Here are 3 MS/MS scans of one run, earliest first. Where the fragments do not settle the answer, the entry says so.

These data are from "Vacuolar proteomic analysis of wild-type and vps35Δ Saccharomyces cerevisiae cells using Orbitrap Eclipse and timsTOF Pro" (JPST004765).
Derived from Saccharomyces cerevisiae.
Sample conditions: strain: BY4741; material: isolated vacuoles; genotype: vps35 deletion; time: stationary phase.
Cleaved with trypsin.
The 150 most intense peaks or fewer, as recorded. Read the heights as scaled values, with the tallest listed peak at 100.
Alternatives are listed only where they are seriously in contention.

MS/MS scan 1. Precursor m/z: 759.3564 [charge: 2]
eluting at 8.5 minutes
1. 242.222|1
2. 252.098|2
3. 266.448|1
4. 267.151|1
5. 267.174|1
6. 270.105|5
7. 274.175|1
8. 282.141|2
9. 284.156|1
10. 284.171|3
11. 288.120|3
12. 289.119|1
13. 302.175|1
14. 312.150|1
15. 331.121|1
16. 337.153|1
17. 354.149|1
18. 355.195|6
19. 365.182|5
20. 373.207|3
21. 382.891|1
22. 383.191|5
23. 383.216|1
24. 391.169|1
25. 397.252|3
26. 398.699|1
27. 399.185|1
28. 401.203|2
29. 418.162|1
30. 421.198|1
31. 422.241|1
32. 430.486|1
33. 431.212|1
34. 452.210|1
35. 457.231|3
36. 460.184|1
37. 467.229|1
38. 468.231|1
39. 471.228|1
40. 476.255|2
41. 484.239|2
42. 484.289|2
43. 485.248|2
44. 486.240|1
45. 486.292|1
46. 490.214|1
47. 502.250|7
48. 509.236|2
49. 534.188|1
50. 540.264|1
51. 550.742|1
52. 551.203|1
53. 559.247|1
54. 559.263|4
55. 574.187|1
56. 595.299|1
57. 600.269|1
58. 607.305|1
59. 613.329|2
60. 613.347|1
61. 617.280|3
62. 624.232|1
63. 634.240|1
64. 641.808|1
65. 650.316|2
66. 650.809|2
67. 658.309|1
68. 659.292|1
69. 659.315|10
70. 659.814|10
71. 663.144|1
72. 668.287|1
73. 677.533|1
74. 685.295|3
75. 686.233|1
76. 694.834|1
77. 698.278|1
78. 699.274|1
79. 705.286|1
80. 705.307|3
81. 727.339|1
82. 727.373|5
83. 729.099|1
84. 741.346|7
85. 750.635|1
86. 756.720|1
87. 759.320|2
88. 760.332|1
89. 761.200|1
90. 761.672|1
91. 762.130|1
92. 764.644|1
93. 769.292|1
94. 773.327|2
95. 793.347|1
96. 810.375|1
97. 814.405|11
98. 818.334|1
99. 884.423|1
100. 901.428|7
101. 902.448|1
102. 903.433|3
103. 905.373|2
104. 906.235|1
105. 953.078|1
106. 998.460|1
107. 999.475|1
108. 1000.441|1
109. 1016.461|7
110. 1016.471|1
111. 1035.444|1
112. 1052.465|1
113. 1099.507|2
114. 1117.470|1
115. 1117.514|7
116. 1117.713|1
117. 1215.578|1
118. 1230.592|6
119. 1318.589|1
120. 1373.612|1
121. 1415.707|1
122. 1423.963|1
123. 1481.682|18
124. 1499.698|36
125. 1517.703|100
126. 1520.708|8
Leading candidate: EASLTDSSNESLHK [0.99]
Error: -1.5 ppm
Intensity explained: 59%
Backbone bonds with an ion: 12 of 13
From protein: Resistance to glucose repression protein 1 (REG1, Q00816)
Species: Saccharomyces cerevisiae
Assignments: 270.105 b3-H2O, 284.156 int(SLT-H2O), 284.171 y2, 288.120 b3, 289.119 int(SSN), 302.175 int(SLT), 331.121 int(SNE), 373.207 a4, 383.191 b4-H2O, 397.252 y3, 398.699 y7-H2O^2+, 399.185 y7-NH3^2+, 401.203 b4, 418.162 int(SSNE), 467.229 int(ESLH), 484.239 b5-H2O, 484.289 y4, 502.250 b5, 550.742 y10-NH3^2+, 559.263 y10^2+, 613.329 y5, 617.280 b6, 650.316 y12-H2O^2+, 650.809 y12-NH3^2+, 659.315 y12^2+, 659.814 y12^2+ M+1, 694.834 y13^2+, 727.373 y6, 773.327 b8-H2O, 814.405 y7, 884.423 y8-NH3, 901.428 y8, 905.373 b9, 998.460 y9-H2O, 999.475 y9-H2O M+1, 1016.461 y9, 1099.507 y10-H2O, 1117.514 y10, 1230.592 y11, 1517.703 precursor

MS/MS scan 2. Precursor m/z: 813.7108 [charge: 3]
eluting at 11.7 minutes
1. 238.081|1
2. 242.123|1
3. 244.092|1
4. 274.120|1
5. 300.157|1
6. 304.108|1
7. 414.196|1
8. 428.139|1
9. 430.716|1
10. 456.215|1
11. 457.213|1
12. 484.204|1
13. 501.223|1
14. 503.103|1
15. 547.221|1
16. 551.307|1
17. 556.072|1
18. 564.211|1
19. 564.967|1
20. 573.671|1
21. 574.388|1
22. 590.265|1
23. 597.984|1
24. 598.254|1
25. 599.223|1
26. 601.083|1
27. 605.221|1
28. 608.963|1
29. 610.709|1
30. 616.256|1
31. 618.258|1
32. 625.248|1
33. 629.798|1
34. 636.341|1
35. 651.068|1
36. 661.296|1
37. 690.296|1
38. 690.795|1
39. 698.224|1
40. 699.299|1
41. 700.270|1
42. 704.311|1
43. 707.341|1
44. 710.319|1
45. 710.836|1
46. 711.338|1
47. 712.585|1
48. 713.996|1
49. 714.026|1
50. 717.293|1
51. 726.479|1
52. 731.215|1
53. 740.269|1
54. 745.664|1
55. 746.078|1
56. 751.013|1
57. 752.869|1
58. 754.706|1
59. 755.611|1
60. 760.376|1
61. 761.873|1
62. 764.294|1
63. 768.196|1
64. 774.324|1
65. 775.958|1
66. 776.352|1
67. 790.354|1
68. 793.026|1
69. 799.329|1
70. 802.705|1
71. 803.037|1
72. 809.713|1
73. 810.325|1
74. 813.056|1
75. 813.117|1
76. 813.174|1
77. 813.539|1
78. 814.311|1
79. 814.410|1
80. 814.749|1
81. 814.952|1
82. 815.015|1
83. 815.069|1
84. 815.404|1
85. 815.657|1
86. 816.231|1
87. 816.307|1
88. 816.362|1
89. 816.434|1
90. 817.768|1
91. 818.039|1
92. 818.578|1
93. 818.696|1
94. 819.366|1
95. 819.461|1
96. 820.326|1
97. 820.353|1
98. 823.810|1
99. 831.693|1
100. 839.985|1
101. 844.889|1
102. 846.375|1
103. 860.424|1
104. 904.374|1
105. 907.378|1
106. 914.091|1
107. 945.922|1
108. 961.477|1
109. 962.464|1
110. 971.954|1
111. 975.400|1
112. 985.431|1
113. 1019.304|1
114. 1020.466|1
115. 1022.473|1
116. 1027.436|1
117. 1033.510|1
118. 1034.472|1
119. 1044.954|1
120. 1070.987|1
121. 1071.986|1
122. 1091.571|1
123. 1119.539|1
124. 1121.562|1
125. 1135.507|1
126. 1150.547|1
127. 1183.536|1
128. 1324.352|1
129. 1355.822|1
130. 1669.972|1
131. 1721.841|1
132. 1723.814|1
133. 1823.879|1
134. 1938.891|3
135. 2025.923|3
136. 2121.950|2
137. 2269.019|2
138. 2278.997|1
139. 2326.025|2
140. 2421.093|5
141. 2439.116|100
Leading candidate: LGENSDTGFVYHSATHSSSSLSR [0.60]
Assignments: 300.157 b3, 414.196 b4, 430.716 y8^2+, 484.204 b5-NH3, 501.223 b5, 598.254 b6-H2O, 599.223 b6-NH3, 616.256 b6, 636.341 y6, 699.299 b7-H2O, 700.270 b7-NH3, 704.311 b13^2+, 710.319 y13^2+, 713.996 y20^3+, 717.293 b7, 774.324 b8, 790.354 b15^2+, 860.424 y8, 904.374 b9-NH3, 945.922 b18^2+, 961.477 y9, 1020.466 b10, 1119.539 y11, 1183.536 b11, 1823.879 y17, 1938.891 y18, 2025.923 y19, 2121.950 y20-H2O, 2269.019 y21, 2326.025 y22, 2439.116 precursor

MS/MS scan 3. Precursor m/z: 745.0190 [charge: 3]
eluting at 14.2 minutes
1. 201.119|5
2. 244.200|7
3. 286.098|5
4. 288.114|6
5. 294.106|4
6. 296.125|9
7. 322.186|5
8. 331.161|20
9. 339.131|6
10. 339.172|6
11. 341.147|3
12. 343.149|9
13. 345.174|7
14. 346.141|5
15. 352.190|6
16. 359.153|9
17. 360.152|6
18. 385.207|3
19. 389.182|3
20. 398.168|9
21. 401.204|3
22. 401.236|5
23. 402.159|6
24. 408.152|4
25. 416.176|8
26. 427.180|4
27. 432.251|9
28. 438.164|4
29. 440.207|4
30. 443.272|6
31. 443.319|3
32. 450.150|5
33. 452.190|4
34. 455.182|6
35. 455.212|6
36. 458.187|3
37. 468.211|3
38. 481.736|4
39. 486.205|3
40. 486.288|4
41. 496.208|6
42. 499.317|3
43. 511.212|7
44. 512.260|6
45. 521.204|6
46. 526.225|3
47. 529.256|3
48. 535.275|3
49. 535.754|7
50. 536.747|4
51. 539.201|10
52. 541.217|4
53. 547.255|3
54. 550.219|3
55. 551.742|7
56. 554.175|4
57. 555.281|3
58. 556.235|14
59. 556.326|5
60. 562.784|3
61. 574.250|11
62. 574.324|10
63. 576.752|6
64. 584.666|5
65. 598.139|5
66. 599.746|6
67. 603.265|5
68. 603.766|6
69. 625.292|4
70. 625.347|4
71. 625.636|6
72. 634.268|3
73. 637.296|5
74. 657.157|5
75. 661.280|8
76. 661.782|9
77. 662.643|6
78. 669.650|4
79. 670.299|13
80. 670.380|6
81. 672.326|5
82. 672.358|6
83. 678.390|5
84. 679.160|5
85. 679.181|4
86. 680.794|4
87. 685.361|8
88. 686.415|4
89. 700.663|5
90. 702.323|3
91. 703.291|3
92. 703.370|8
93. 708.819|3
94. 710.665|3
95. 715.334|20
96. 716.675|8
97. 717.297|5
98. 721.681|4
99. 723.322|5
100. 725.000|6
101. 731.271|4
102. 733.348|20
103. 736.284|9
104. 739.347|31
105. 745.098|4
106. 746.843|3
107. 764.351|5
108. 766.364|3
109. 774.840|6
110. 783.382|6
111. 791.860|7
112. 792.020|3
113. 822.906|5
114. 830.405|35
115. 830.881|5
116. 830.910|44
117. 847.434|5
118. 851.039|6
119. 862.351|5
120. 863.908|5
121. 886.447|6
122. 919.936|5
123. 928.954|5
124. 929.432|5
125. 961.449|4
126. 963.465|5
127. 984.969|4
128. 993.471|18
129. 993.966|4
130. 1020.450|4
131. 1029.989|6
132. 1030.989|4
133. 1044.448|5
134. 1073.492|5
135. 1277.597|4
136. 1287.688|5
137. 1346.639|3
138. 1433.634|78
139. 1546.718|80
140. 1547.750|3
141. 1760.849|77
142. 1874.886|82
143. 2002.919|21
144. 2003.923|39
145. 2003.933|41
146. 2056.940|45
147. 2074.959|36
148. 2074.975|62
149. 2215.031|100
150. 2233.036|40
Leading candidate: ASAENTLLLDDEEEEAAREK [0.99]
Error: -1.9 ppm
Intensity explained: 51%
Backbone bonds with an ion: 12 of 19
From protein: t-SNARE affecting a late Golgi compartment protein 2 (TLG2, Q08144)
Species: Saccharomyces cerevisiae
Assignments: 288.114 int(SAE), 331.161 a4, 341.147 b4-H2O, 352.190 y6^2+, 359.153 b4, 402.159 int(SAEN), 416.176 int(AENT), 432.251 y3, 455.182 b5-H2O, 536.747 y9-H2O^2+, 556.235 b6-H2O, 574.250 b6, 574.324 y5, 603.265 y10^2+, 603.766 y10^2+ M+1, 670.299 b7-NH3, 685.361 y6-H2O, 703.370 y6, 739.347 precursor-NH3^3+, 783.382 b8-NH3, 830.405 y14^2+, 830.910 y14^2+ M+1, 928.954 y16-H2O^2+, 929.432 y16-NH3^2+, 961.449 y8, 993.471 y17-H2O^2+, 993.966 y17-H2O^2+ M+1, 1433.634 y12, 1546.718 y13, 1760.849 y15, 1874.886 y16, 2003.933 y17, 2056.940 y18-H2O, 2074.975 y18, 2233.036 precursor